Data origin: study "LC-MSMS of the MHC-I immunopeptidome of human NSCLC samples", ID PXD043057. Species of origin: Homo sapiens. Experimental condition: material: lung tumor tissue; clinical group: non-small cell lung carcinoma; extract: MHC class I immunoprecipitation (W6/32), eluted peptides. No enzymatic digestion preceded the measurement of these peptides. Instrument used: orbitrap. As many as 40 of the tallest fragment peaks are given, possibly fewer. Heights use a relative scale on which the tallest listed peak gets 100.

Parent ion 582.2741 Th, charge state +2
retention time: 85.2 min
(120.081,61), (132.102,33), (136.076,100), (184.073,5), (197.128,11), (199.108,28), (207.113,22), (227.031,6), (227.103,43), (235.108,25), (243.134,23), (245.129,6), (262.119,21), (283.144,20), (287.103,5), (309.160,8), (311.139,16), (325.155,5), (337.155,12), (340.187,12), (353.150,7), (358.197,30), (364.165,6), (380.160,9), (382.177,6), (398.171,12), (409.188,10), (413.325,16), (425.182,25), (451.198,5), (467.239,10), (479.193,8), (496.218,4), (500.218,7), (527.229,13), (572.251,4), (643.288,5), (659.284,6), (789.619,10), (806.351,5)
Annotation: [(132.102, "y1 +L"), (358.197, "y3 +PE"), (235.108, "b2 +YA"), (398.171, "b3 +Y"), (659.284, "b5 +FN"), (806.351, "b6 +F"), (243.134, "y2-H2O"), (340.187, "y3-H2O"), (380.160, "b3-H2O"), (527.229, "b4-H2O"), (207.113, "a2"), (199.108, "internal PE-CO"), (227.103, "internal PE"), (245.129, "internal FP"), (262.119, "internal FN"), (283.144, "internal YF-CO"), (311.139, "internal YF"), (382.177, "internal AYF"), (409.188, "internal FNF"), (425.182, "internal YFN"), (496.218, "internal AYFN"), (572.251, "internal YFNF"), (120.081, "F immonium"), (136.076, "Y immonium")]
Proposed peptide: YAYFNFPEL
How sure: 0.99
Precursor error: +0.1 ppm; Explained intensity: 81%; Cleavages seen: 5 of 8; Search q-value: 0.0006; Protein's organism: Homo sapiens